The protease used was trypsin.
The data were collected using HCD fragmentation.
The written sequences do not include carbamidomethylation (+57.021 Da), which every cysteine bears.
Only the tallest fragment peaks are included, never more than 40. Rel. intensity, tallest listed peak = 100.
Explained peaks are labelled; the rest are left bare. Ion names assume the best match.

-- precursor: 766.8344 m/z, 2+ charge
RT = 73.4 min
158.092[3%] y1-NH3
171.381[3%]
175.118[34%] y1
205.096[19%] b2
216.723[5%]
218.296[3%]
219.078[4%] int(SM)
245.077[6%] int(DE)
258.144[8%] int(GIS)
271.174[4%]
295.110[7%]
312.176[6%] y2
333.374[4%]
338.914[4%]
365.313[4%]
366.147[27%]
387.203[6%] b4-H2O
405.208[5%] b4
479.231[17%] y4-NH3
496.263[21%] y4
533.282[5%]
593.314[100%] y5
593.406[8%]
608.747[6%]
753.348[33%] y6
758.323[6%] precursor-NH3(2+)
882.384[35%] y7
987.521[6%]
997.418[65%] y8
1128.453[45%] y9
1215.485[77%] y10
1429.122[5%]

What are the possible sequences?
FGISMDECPPSHR (99%)

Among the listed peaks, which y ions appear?
y1, y2, y4, y5, y6, y7, y8, y9 and y10.

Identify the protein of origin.
DNA-directed RNA polymerase subunit beta (rpoB, Q6MJ09, Bdellovibrio bacteriovorus), residues 429 to 441.

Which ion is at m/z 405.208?
m/z 405.208 is identified as b4, representing the first 4 residues (FGIS), charge 1+.